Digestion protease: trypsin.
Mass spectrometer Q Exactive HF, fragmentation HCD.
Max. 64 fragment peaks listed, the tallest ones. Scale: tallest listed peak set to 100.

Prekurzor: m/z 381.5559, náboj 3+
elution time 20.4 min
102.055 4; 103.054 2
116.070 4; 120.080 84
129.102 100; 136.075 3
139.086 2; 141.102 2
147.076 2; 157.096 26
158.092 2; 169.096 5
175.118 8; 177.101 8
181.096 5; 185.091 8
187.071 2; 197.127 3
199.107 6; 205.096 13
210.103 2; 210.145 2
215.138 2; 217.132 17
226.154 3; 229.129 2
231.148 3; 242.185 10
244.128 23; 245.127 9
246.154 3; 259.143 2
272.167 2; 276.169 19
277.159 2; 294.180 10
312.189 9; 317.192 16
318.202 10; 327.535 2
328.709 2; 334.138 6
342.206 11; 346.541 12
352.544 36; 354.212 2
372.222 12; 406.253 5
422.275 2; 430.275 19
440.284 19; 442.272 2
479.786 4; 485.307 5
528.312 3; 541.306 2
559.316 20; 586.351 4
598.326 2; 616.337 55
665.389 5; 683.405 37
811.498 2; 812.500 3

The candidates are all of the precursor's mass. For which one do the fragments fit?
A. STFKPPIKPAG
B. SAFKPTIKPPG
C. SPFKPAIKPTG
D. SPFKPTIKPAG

D (SPFKPTIKPAG).

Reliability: very high, 99%
Identified fragments: 147.076 y2, 244.128 y3, 372.222 y4, 485.307 y5, 586.351 y6, 683.405 y7, 342.206 y7²⁺, 811.498 y8, 406.253 y8²⁺, 479.786 y9²⁺, 528.312 y10²⁺, 352.544 y10³⁺, 185.091 b2, 354.212 y4-H2O, 665.389 y7-H2O, 157.096 a2, 294.180 internal PTI-H2O, 312.189 internal PTI, 440.284 internal KPTI, 120.080 F immonium